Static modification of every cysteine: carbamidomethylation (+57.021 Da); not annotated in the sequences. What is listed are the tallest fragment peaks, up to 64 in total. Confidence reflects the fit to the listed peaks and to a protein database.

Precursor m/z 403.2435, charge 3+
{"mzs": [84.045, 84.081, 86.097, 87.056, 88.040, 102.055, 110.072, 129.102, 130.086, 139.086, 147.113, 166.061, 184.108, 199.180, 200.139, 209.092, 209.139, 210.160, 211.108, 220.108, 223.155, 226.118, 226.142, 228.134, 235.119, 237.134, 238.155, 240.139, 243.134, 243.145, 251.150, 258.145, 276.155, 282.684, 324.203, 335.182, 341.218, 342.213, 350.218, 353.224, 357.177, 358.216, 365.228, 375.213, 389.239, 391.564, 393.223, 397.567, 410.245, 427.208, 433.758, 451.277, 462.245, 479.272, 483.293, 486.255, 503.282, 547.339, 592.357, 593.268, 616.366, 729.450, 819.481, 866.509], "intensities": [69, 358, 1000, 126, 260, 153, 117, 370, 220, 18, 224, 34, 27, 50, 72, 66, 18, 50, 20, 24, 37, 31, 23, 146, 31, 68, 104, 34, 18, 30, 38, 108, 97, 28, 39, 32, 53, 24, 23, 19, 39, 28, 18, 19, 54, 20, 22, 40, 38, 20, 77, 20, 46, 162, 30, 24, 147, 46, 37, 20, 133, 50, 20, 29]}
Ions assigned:
- Imm-L/I, 86.10
- y1-18, 129.10
- Imm-K-17, 84.08
- y1, 147.11
- y1-17, 130.09
- b4, 479.27
- Imm-E, 102.06
- y4, 503.28
- int. IN, 228.13
- y5, 616.37
- a1, 87.06
- Imm-H, 110.07
- y2-18, 258.15
- y2, 276.16
- y7^2, 433.76
- int. IN-28, 200.14
- Imm-E-18, 84.05
- int. VH, 237.13
- y3, 389.24
- int. IIN, 341.22
- y6, 729.45
- b4-17, 462.25
- y9^2, 547.34
- p-17^3, 397.57
- int. NLE, 357.18
- b3-18, 324.20
- b7^2, 410.25
- int. HI, 251.15
- int. HI-28, 223.16
- b5, 592.36
- b4^2, 240.14
- b2-17, 226.12
- y8^2, 483.29
- b2, 243.15
- y7, 866.51
- b3, 342.21
- y4-17, 486.26
- int. VHI, 350.22
- b7, 819.48
- a4, 451.28
- b6^2, 353.22
- int. LE, 243.13
- int. VH-28, 209.14
- y6^2, 365.23
Matches:
#1 NKVHIINLEK - high
Modified residues: none | Chemical formula: C54H94N16O15 | Calculated monoisotopic mass: 1206.7085 Da | Error: +0.2 ppm | Protein match: Small ribosomal subunit protein uS2 (rpsB, B6EK57) | Residues: 36-45 | Species: Aliivibrio salmonicida | Precursor neutral mass: 1206.709 Da

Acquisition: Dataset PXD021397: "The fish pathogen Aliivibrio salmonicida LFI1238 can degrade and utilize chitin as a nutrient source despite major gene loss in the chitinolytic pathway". The sample originates from Aliivibrio salmonicida LFI1238. Experimental condition: strain: LFI1238; medium: minimal medium with 1% beta-chitin as sole carbon source; time: mid-exponential phase. Protein digestion was performed with trypsin. MS2 spectra: HCD, acquired on Q Exactive.